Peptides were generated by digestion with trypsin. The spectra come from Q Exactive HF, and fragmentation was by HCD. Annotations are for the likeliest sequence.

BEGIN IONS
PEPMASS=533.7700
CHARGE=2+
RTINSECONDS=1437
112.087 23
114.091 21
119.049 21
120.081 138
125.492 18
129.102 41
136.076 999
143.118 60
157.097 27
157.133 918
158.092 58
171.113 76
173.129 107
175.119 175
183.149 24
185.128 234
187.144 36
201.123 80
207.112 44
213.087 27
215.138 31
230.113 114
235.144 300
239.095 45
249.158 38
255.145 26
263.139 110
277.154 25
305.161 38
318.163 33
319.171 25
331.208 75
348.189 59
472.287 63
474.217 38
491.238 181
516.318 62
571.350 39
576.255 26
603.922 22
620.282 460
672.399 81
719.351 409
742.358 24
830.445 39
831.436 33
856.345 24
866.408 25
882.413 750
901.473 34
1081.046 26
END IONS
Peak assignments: {"y1": 175.119, "y3": 331.208, "y4": 491.238, "y5": 620.282, "y6": 719.351, "y7": 882.413, "b2": 185.128, "b3": 348.189, "y1-NH3": 158.092, "y4-NH3": 474.217, "a2": 157.133, "GV-CO internal": 129.102, "GV internal": 157.097, "YV-CO internal": 235.144, "IY-CO internal": 249.158, "YV internal": 263.139, "IY internal": 277.154, "imm(R-NH3)": 112.087, "imm(Y)": 136.076}
Proposed peptides:
- AIYVEC[Carbamidomethyl]GVR (prob. 99%)
Formula: C46H75N13O14S; Calculated monoisotopic mass: 1065.5277 Da; Mass error: -2.1 ppm; Explained intensity: 77%; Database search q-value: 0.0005; Specificity: one end was not made by the enzyme; Order not fixed by the main ion series: A1-I2, G7-V8